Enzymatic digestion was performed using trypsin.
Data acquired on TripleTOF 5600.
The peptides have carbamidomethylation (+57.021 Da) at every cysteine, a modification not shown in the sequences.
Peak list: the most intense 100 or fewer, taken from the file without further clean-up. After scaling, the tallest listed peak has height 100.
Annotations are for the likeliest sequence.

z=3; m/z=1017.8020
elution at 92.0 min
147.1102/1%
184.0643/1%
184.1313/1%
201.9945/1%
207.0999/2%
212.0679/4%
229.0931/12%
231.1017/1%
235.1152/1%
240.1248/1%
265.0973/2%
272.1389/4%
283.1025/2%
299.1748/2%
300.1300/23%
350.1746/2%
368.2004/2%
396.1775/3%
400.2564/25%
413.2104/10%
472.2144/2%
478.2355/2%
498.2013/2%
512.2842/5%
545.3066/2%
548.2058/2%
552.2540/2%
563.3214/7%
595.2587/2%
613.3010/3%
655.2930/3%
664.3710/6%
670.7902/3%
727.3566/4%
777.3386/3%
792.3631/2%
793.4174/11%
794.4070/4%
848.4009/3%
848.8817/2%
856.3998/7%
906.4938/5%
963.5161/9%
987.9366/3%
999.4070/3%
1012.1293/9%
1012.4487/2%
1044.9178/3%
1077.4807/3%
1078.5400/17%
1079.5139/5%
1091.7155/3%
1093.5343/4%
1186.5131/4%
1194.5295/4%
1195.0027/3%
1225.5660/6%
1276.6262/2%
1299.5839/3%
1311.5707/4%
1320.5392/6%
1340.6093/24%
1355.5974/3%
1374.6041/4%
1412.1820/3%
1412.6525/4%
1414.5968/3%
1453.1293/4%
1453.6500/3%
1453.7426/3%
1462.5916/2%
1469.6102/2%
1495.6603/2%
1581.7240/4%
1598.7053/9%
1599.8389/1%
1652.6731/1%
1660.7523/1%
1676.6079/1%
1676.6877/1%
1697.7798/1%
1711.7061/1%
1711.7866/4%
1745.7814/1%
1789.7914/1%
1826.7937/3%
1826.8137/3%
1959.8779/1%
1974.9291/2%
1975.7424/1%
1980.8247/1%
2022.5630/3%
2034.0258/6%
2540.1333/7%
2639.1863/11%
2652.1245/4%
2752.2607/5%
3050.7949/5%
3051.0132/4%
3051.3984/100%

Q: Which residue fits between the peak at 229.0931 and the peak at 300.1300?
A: That is a gap of 71.0369, so it matches alanine (A) (residue mass 71.0371).

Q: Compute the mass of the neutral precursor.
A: It is 3050.384 Da, since (m/z − 1.00728) × 3 gives that value.

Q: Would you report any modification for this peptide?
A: Yes. Present: oxidation on M17 and deamidation on N18.

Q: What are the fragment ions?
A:
mz,ion
147.1102,y1
212.0679,b2-NH3
229.0931,b2
272.1389,a3
283.1025,b3-NH3
300.1300,b3
400.2564,y4
413.2104,b4
512.2842,b5
563.3214,y5
613.3010,y11++
655.2930,b6-NH3
664.3710,y6
727.3566,y13++
793.4174,y7
848.8817,y15++
856.3998,b15++
906.4938,y8
963.5161,y9
1012.1293,precursor-NH3+++
1078.5400,y10
1093.5343,b10
1194.5295,b21++
1225.5660,y11
1311.5707,y23-NH3++
1340.6093,y12
1355.5974,b12
1453.1293,b26++
1598.7053,b14
1711.7866,b15
1826.8137,b16
2540.1333,y22
2639.1863,y23
2652.1245,b23
2752.2607,y24
3051.3984,precursor

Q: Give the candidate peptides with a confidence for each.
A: NNAIVCNIGHFDNEIDM[Oxidation]N[Deamidated]GLETYPGVK
Probability: 0.99

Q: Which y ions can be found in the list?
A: y1, y4, y5, y6, y7, y8, y9, y10, y11, y12, y13, y15, y22, y23 and y24.

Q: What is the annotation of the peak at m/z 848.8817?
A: m/z 848.8817 represents y15++, namely the last 15 residues (NEIDMNGLETYPGVK), charge 2+.

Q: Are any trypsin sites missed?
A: None.

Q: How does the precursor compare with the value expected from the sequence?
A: +3.0 ppm, based on a calculated m/z of 1017.7989.